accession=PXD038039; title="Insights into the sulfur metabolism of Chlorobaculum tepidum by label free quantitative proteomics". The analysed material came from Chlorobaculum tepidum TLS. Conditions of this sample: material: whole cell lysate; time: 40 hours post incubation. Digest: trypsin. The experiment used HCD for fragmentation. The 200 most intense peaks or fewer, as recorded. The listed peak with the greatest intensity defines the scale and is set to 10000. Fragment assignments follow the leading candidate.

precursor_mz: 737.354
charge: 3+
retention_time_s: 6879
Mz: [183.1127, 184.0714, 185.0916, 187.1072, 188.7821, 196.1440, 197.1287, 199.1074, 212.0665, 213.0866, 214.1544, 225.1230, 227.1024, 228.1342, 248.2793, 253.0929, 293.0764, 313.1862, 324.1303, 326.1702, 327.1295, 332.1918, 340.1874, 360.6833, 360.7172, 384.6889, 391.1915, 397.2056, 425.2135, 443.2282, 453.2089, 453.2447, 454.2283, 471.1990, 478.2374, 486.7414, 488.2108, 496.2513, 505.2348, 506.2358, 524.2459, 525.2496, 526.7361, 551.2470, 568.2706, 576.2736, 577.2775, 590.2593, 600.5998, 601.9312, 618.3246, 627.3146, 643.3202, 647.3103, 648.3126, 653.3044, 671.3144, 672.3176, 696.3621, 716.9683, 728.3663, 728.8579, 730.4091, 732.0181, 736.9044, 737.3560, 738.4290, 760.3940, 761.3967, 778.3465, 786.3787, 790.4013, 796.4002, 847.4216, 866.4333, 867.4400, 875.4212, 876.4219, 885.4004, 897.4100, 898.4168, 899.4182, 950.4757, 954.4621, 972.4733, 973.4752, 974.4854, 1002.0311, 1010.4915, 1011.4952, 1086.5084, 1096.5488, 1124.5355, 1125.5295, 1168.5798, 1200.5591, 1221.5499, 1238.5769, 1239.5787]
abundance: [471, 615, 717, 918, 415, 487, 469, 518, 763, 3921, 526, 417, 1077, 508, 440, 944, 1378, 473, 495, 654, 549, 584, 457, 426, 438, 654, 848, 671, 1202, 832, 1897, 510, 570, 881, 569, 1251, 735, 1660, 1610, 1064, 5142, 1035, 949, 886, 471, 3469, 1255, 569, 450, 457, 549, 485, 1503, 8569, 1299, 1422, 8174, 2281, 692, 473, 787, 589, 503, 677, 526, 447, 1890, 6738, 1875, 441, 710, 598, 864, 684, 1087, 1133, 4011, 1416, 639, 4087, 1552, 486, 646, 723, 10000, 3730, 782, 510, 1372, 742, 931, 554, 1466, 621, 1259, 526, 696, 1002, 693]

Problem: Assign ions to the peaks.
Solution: 391.1915 [y3 +TDR] | 505.2348 [y4 +N] | 576.2736 [y5 +A] | 647.3103 [y6 +A] | 760.3940 [y7 +I] | 875.4212 [y8 +D] | 972.4733 [y9 +P] | 486.7414 [y9++] | 1086.5084 [y10 +N] | 1200.5591 [y11 +N] | 453.2089 [b4] | 524.2459 [b5 +A] | 671.3144 [b6 +F] | 384.6889 [b7++ +P] | 897.4100 [b8 +E] | 1010.4915 [b9 +L] | 1124.5355 [b10 +N] | 1238.5769 [b11 +N] | 488.2108 [y4-NH3] | 954.4621 [y9-H2O] | 183.1127 [b2-H2O] | 653.3044 [b6-H2O] | 1221.5499 [b11-NH3] | 425.2135 [a4] | 496.2513 [a5] | 643.3202 [a6] | 737.3560 [precursor+++] | 185.0916 [internal PD-CO] | 199.1074 [internal PE-CO] | 213.0866 [internal PD] | 227.1024 [internal PE] | 228.1342 [internal LN] | 253.0929 [internal DH] | 324.1303 [internal DHA] | 326.1702 [internal PDI] | 327.1295 [internal NPD] | 340.1874 [internal PEL] | 397.2056 [internal PDIA] | 454.2283 [internal PELN] | 471.1990 [internal DHAF] | 568.2706 [internal PELNN] | 506.2358 [y4 isotope] | 525.2496 [b5 isotope] | 577.2775 [y5 isotope] | 648.3126 [y6 isotope] | 672.3176 [b6 isotope] | 761.3967 [y7 isotope] | 876.4219 [y8 isotope] | 898.4168 [b8 isotope] | 899.4182 [b8 2nd isotope] | 973.4752 [y9 isotope] | 974.4854 [y9 2nd isotope] | 1011.4952 [b9 isotope] | 1125.5295 [b10 isotope] | 1239.5787 [b11 isotope]

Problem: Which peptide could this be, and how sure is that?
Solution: SIDHAFPELNNPDIAANTDR [confident, 99%]

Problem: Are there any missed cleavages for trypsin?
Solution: Zero missed sites.